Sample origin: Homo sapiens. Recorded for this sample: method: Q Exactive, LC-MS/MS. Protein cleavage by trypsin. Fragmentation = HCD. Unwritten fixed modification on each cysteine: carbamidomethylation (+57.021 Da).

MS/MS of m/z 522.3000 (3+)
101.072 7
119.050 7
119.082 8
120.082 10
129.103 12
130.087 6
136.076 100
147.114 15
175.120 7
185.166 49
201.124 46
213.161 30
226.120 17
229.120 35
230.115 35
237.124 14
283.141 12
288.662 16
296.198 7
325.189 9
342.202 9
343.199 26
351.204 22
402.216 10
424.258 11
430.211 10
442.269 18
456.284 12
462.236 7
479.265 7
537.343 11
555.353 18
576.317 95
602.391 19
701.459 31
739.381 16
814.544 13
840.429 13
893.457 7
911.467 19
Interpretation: VLTQLVATYPQGFK (confidence 99%)
PTMs: none
Elemental formula: C74H117N17O20
Explained intensity: 76%
Protein match: Cytochrome P450 4F2 (CYP4F2, P78329)
Residues: 76-89
Organism: Homo sapiens
Measured neutral mass: 1563.878 Da
Stretches of unproven order: V1-L2, T3-Q4, G12-F13
Fragment matches: 147.114 [y1], 351.204 [y3], 479.265 [y4], 576.317 [y5], 288.662 [y5^2], 739.381 [y6], 840.429 [y7], 911.467 [y8], 213.161 [b2], 442.269 [b4], 555.353 [b5], 129.103 [y1-H2O], 130.087 [y1-NH3], 462.236 [y4-NH3], 893.457 [y8-H2O], 296.198 [b3-H2O], 424.258 [b4-H2O], 537.343 [b5-H2O], 185.166 [a2], 226.120 [internal PQ], 230.115 [internal TQ], 283.141 [internal PQG], 325.189 [internal LTQ-H2O], 343.199 [internal LTQ], 430.211 [internal PQGF], 456.284 [internal LTQL], 101.072 [Imm-Q], 120.082 [Imm-F], 136.076 [Imm-Y]